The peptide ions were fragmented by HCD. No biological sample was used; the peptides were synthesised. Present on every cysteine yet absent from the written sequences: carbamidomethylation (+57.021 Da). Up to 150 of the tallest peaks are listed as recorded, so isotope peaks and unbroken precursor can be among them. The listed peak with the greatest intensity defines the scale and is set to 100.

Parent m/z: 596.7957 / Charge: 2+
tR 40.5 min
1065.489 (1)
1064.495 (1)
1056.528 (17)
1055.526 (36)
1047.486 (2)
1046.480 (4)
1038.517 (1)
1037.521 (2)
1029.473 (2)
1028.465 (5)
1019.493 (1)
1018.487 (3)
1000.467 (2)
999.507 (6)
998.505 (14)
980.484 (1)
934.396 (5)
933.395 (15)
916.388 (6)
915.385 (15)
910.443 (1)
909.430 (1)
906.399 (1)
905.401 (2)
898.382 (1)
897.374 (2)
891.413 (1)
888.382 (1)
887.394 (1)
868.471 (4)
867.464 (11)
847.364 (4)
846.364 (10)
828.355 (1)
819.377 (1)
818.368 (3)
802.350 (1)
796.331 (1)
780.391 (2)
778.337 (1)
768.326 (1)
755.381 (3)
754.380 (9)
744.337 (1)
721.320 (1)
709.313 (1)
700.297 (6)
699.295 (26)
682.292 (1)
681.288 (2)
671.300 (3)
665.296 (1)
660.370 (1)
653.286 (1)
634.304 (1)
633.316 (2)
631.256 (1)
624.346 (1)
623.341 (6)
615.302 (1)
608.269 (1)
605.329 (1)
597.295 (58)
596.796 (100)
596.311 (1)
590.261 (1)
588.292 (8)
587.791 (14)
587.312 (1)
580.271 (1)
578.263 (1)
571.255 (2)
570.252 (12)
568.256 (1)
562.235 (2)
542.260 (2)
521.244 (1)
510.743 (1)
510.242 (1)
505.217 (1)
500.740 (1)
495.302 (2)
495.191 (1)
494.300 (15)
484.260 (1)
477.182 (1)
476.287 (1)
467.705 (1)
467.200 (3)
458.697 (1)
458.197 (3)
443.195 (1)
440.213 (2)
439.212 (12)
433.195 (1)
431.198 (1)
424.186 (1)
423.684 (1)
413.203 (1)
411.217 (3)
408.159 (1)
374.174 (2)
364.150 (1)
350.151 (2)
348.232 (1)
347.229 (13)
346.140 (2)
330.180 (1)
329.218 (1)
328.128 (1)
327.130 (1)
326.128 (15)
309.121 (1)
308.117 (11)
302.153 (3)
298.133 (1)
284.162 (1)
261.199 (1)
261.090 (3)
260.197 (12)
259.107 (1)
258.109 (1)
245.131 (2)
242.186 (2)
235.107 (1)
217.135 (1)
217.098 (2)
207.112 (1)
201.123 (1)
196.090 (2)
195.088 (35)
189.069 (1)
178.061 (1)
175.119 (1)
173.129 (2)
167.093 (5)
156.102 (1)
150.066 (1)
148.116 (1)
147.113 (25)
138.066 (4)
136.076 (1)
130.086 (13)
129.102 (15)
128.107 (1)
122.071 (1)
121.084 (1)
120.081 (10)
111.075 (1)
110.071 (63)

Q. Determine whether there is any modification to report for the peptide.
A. No, none to report.

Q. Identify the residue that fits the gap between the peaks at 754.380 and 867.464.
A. That is a gap of 113.084, so it matches leucine or isoleucine (L/I) (residue mass 113.084).

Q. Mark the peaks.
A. y(1) +K (147.113), y(2) +L (260.197), y(3) +S (347.229), y(4) +F (494.300), y(5) +E (623.341), y(6) +M (754.380), y(7) +L (867.464), y(8) +M (998.505), y(9) +G (1055.526), b(2) +HG (195.088), b(3) +M (326.128), b(4) +L (439.212), b(5) +M (570.252), b(6) +E (699.295), b(6)^2 (350.151), b(7) +F (846.364), b(7)^2 (423.684), b(8) +S (933.395), b(8)^2 (467.200), b(9) +L (1046.480), y(1)-H2O (129.102), y(1)-NH3 (130.086), y(2)-H2O (242.186), y(3)-H2O (329.218), y(4)-H2O (476.287), y(5)-H2O (605.329), y(9)-H2O (1037.521), b(3)-H2O (308.117), b(6)-H2O (681.288), b(7)-H2O (828.355), b(8)-H2O (915.385), b(8)-H2O^2 (458.197), b(9)-H2O (1028.465), a(2) (167.093), a(3) (298.133), a(4) (411.217), a(5) (542.260), a(6) (671.300), a(7) (818.368), a(8) (905.401), a(9) (1018.487), parent-H2O^2 (587.791), parent^2 (596.796), internal SL-CO (173.129), internal GM (189.069), internal SL (201.123), internal FS-CO (207.112), internal FS-H2O (217.098), internal ML-CO (217.135), internal FS (235.107), internal ML (245.131), internal ME (261.090), internal GML (302.153), internal EFS-H2O (346.140), internal EFS (364.150), internal LME (374.174), internal MEF (408.159), internal GMLM (433.195), internal MEFS (495.191), internal MLME (505.217), internal LMEF (521.244), imm H (110.071), imm F (120.081), imm H M+1 (111.075), imm F M+1 (121.084), y(1) M+1 (148.116), b(2) M+1 (196.090), y(2) M+1 (261.199), b(3)-H2O M+1 (309.121), b(3) M+1 (327.130), y(3) M+1 (348.232), b(7)^2 M+1 (424.186), b(4) M+1 (440.213), b(8)-H2O^2 M+1 (458.697), b(8)^2 M+1 (467.705), y(4) M+1 (495.302), b(5) M+1 (571.255), parent-H2O^2 M+1 (588.292), parent^2 M+1 (597.295), y(5) M+1 (624.346), b(6)-H2O M+1 (682.292), b(6) M+1 (700.297), y(6) M+1 (755.381), a(7) M+1 (819.377), b(7) M+1 (847.364), y(7) M+1 (868.471), a(8) M+1 (906.399), b(8)-H2O M+1 (916.388), b(8) M+1 (934.396), y(8) M+1 (999.507), a(9) M+1 (1019.493), b(9)-H2O M+1 (1029.473), y(9)-H2O M+1 (1038.517), b(9) M+1 (1047.486), y(9) M+1 (1056.528)

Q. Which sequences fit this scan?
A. HGMLMEFSLK (99%)

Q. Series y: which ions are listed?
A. y1, y2, y3, y4, y5, y6, y7, y8 and y9.

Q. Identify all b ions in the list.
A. b2, b3, b4, b5, b6, b7, b8 and b9.

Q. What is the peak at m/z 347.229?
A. The ion at m/z 347.229 is y(3), corresponding to the last 3 residues (SLK), charge 1+.